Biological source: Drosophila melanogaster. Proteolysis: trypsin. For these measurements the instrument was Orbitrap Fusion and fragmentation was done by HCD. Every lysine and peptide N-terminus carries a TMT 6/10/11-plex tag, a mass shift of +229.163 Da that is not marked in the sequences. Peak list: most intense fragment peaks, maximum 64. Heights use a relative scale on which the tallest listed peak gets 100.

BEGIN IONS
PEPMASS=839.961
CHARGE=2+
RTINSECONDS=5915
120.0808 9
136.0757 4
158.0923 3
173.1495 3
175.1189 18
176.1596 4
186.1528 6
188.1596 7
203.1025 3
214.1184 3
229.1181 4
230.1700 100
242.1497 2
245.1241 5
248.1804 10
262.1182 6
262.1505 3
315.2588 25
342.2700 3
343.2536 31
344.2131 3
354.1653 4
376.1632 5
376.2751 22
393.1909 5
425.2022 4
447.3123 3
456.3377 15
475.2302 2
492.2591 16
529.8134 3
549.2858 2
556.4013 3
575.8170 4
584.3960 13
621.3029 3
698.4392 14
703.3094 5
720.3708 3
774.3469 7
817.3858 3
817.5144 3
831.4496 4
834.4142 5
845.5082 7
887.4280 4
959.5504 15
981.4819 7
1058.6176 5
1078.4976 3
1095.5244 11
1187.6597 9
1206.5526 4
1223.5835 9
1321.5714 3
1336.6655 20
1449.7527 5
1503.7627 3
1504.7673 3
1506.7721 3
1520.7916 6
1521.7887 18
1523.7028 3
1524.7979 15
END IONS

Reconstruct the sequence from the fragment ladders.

The precursor ion at m/z 839.961 carries charge 2+, so its neutral mass is 1677.907 Da.

Reading from the C-terminal end, the y series starts at water plus a proton (19.018):
y1 175.1189: +156.1011 = R
y2 262.1505: +87.0316 = S
y3 393.1909: +131.0404 = M
y4 492.2591: +99.0682 = V
y5 621.3029: +129.0438 = E
y6 720.3708: +99.0679 = V
y7 834.4142: +114.0434 = N
y8 981.4819: +147.0677 = F
y9 1095.5244: +114.0425 = N
y10 1223.5835: +128.0591 = Q
y11 1336.6655: +113.0820 = L/I
The last y ion falls 342.25 short of MH+, which corresponds to L/I with the terminal +229.16

b series, read from the N-terminus, starting from a proton (1.007):
b1 343.2536: +342.2463 = L/I with the terminal +229.16
b2 456.3377: +113.0841 = L/I
b3 584.3960: +128.0583 = Q
b4 698.4392: +114.0432 = N
b5 845.5082: +147.0690 = F
b6 959.5504: +114.0422 = N
b7 1058.6176: +99.0672 = V
b8 1187.6597: +129.0421 = E

The matched peptide reads ILQNFNVEVMSR and has a calculated mass of 1677.908 Da. The ladders do not distinguish L from I.

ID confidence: very strong, 99%
Peak identities: {"y_1": 175.12, "y_2": 262.15, "y_3": 393.19, "y_4": 492.26, "y_5": 621.30, "y_6": 720.37, "y_7": 834.41, "y_8": 981.48, "y_9": 1095.52, "y_10": 1223.58, "y_11": 1336.67, "b_1": 343.25, "b_2": 456.34, "b_3": 584.40, "b_4": 698.44, "b_5": 845.51, "b_6": 959.55, "b_7": 1058.62, "b_8": 1187.66, "y_1-NH3": 158.09, "y_2-NH3": 245.12, "y_3-NH3": 376.16, "y_4-NH3": 475.23, "y_7-NH3": 817.39, "y_9-NH3": 1078.50, "y_10-NH3": 1206.55, "a_1": 315.26, "a_3": 556.40, "a_5": 817.51, "parent-NH3++": 831.45, "NV internal": 214.12, "VE internal": 229.12, "LQ internal": 242.15, "NF internal": 262.12, "imm(F)": 120.08, "whole tag": 230.17}